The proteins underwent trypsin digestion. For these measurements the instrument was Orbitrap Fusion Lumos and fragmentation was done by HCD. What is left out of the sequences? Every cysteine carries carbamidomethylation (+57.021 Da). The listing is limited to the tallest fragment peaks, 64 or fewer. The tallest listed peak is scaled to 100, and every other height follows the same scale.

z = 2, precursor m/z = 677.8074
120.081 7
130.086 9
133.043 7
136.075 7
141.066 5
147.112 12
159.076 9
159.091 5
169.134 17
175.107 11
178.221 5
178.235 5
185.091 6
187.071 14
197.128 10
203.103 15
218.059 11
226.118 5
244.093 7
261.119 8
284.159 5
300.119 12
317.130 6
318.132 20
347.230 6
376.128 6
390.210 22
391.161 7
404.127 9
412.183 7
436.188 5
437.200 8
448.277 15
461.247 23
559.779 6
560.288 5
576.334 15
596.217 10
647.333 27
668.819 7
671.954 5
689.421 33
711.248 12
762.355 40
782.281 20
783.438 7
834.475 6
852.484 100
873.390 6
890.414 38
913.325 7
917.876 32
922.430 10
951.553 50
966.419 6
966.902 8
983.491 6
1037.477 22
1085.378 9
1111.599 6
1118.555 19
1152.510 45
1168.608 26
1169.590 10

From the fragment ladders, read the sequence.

With m/z 677.8074 and charge 2+, the precursor has a neutral mass of 1353.600 Da.

We read the y series from the C-terminus, starting from water plus a proton (19.018):
y? 390.210: +371.192 = an unresolved gap
y? 461.247: +71.037 = A
y? 647.333: +186.086 = W
y? 762.355: +115.022 = D
y? 890.414: +128.059 = Q
y? 1037.477: +147.063 = F
y? 1152.510: +115.033 = D
Beyond the last y ion, up to the whole peptide (MH+): 202.10 = a gap consistent with A + M, or T + T

From a start of one proton (1.007), the b ions read from the N-terminal end:
b2 203.103: +202.096 = a gap consistent with A + M, or T + T
b3 318.132: +115.029 = D

The steps fix {202.096}DFQDWA{371.192}, where a mass stands for residues that they leave open.

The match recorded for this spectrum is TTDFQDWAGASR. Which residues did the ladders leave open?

202.096: TT, 202.095 by calculation
371.192: GASR, 371.192 by calculation
Total: 1353.595 Da calculated, 1353.600 Da from the precursor.

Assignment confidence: almost certain
Assignments: 390.210 is y4; 461.247 is y5; 647.333 is y6; 762.355 is y7; 890.414 is y8; 1037.477 is y9; 1152.510 is y10; 203.103 is b2; 318.132 is b3; 873.390 is y8-NH3; 437.200 is y8-NH3^2; 185.091 is b2-H2O; 300.119 is b3-H2O; 175.107 is a2; 391.161 is int(DFQ); 120.081 is Imm-F; 159.091 is Imm-W